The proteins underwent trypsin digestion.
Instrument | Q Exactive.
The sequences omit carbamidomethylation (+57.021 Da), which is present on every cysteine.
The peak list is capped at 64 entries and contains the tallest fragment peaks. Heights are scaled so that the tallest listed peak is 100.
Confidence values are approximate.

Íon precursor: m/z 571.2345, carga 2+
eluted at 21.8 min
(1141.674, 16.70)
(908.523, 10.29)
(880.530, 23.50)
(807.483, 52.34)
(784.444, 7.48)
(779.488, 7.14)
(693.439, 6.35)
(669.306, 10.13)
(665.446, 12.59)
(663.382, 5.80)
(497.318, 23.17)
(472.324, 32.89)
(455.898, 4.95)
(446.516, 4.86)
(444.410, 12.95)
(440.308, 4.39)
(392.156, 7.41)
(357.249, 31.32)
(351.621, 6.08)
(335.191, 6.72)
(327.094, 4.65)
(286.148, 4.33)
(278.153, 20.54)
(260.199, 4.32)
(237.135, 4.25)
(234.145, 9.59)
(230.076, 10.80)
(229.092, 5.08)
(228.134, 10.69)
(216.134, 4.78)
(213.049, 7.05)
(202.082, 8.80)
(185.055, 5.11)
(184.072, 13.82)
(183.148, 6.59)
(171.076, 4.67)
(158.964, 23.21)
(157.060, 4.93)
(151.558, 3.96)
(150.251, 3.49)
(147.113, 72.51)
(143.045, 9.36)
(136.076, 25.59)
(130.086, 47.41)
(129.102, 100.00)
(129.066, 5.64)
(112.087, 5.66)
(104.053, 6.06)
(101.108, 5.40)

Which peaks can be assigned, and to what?
129.10 -> y1-H2O; 147.11 -> y1; 130.09 -> y1-NH3; 136.08 -> imm Y; 278.15 -> y2; 230.08 -> b2; 669.31 -> y5; 202.08 -> a2; 392.16 -> internal-NNY; 213.05 -> b2-NH3; 104.05 -> imm M; 101.11 -> imm K; 327.09 -> b3-NH3

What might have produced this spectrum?
NDNENNYMK - 98%
Probable co-eluting peptide: AGVIRPVNTSK (2+), giving 129.07 -> b2; 228.13 -> b3; 234.15 -> y2; 335.19 -> y3; 497.32 -> b5; 693.44 -> b7; 807.48 -> b8